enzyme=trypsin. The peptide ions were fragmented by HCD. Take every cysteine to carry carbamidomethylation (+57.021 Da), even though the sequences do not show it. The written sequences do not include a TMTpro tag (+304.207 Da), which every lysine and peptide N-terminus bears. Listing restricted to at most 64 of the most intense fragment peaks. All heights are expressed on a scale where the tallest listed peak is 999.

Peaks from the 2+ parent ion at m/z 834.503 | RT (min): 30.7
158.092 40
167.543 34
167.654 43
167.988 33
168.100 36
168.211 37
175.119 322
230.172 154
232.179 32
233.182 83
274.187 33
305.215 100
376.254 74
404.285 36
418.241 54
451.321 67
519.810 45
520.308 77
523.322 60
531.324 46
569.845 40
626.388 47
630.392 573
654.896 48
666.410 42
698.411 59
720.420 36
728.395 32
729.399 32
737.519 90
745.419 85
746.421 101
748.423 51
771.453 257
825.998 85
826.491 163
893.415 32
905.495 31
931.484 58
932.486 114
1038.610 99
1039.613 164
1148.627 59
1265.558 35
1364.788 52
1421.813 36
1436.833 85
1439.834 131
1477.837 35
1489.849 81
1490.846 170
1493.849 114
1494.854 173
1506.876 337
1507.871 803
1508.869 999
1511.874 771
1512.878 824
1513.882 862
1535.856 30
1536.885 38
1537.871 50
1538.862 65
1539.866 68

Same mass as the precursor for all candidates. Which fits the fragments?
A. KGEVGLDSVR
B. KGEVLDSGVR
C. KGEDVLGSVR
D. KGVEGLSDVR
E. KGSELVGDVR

C = KGEDVLGSVR. The b and y ion matches total 5 for A, 6 for B, 9 for C, 4 for D and 4 for E.

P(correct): 99%
Fragment annotation:
158.092  y1-NH3+
175.119  y1+
274.187  y2+
305.215  tag ion
418.241  y4+
531.324  y5+
630.392  y6+
728.395  y7-NH3+
737.519  b1+
745.419  y7+
931.484  y9+
1038.610  b4+